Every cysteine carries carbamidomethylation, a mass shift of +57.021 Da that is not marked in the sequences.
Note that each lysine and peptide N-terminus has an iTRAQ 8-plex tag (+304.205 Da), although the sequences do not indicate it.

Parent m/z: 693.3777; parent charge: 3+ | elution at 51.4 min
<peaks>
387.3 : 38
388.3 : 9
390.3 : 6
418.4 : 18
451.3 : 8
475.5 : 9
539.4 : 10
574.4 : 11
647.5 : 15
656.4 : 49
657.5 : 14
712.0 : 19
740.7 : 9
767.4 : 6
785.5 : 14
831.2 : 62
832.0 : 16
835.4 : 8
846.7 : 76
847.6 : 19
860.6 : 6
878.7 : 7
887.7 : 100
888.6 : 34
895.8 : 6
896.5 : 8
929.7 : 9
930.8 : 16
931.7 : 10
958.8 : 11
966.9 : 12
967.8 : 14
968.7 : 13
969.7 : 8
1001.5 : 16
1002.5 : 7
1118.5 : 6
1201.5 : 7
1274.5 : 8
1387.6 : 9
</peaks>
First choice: LGVFRAESEEGPDVLR, probability 99%
Mods: only the fixed ones; Chemical formula: C84[13C]7H148N25[15N]O29; Mass error: +0.1 ppm; Bonds covered: 7 of 15; Protein: Protein transport protein SEC23 (Sec23b, A0A8I5ZKS5); Residues: 531-546; Precursor neutral mass: 2077.111 Da
Interpreted peaks: 387.3 y3, 656.4 y6, 785.5 y7, 1001.5 y9, 1201.5 y11, 831.2 y15 2+, 418.4 b1, 539.4 b7 2+, 647.5 b9 2+, 712.0 b10 2+, 740.7 b11 2+, 846.7 b13 2+, 767.4 y7-H2O, 860.6 b5-NH3, 390.3 a1, 388.3 y3 13C, 657.5 y6 13C, 1002.5 y9 13C

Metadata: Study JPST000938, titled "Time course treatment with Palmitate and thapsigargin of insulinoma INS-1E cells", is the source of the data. Species sampled: Rattus rattus. Experimental condition: material: INS-1E insulinoma cells; strain: INS-1E. The enzyme used for digestion was trypsin. Run on LTQ Orbitrap Velos, fragmented with CID. Expect fragment mass errors of up to 0.5 m/z.